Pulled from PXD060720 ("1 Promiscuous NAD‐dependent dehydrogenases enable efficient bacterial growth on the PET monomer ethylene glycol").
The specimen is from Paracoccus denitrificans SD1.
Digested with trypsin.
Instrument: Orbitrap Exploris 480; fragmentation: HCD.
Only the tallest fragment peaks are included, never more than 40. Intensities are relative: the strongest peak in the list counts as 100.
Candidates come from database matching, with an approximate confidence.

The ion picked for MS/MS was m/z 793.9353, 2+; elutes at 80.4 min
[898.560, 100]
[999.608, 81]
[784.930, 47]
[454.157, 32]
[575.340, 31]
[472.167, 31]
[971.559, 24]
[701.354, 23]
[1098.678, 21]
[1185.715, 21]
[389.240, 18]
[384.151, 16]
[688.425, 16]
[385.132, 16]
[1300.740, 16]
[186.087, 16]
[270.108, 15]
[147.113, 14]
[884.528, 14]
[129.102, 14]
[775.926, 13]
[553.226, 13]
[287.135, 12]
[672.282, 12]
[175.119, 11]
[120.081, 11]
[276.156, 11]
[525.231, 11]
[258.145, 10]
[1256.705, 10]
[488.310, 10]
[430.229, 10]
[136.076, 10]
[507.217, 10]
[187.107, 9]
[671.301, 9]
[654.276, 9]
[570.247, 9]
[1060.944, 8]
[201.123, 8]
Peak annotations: 129.102 [y1-H2O] | 147.113 [y1] | 186.087 [b2] | 187.107 [int(SV)] | 201.123 [int(VT)] | 258.145 [y2-H2O] | 270.108 [b3-NH3] | 276.156 [y2] | 287.135 [b3] | 384.151 [b4-H2O] | 385.132 [b4-NH3] | 389.240 [y3] | 472.167 [b5-NH3] | 488.310 [y4] | 570.247 [b6-H2O] | 575.340 [y5] | 671.301 [b7-H2O] | 672.282 [b7-NH3] | 688.425 [y6] | 784.930 [precursor-H2O(2+)] | 898.560 [y8] | 999.608 [y9] | 1098.678 [y10] | 1185.715 [y11] | 1300.740 [y12]
Plausible peptides:
  QGTDSVTPIISVLEK | 99%
Molecular formula: C69H119N17O25 | Calculated monoisotopic mass: 1585.8563 Da | Error: -0.2 ppm | Matched intensity: 73% | Backbone bonds with an ion: 12 of 14 | Source protein: ParB/Sulfiredoxin domain-containing protein (Pden_3840, A1B8R2) | Location: 101-115 | Protein's organism: Paracoccus denitrificans | Measured neutral mass: 1585.856 Da | Residues the ladder does not order: Q1-G2, P8-I9